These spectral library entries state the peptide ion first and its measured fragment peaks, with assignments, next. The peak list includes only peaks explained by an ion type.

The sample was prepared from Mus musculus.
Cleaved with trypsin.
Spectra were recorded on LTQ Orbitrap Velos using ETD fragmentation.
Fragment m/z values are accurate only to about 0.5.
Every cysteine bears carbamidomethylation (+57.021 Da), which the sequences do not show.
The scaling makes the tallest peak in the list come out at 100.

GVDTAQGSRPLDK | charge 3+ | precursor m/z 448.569
m/z:246.2 | intensity:59 | id:z2
m/z:359.3 | intensity:18 | id:z3
m/z:390.3 | intensity:17 | id:c4
m/z:461.2 | intensity:53 | id:c5
m/z:528.9 | intensity:94 | id:z10^2
m/z:586.2 | intensity:100 | id:z11^2
m/z:589.3 | intensity:29 | id:c6
m/z:608.0 | intensity:49 | id:c12^2
m/z:612.3 | intensity:97 | id:z5
m/z:699.4 | intensity:55 | id:z6
m/z:733.4 | intensity:82 | id:c8
m/z:756.4 | intensity:22 | id:z7
m/z:884.4 | intensity:55 | id:z8
m/z:986.6 | intensity:30 | id:c10
m/z:1056.5 | intensity:16 | id:z10
m/z:1099.6 | intensity:88 | id:c11
m/z:1171.6 | intensity:17 | id:z11
m/z:1214.6 | intensity:97 | id:c12
How sure: near certain, 99%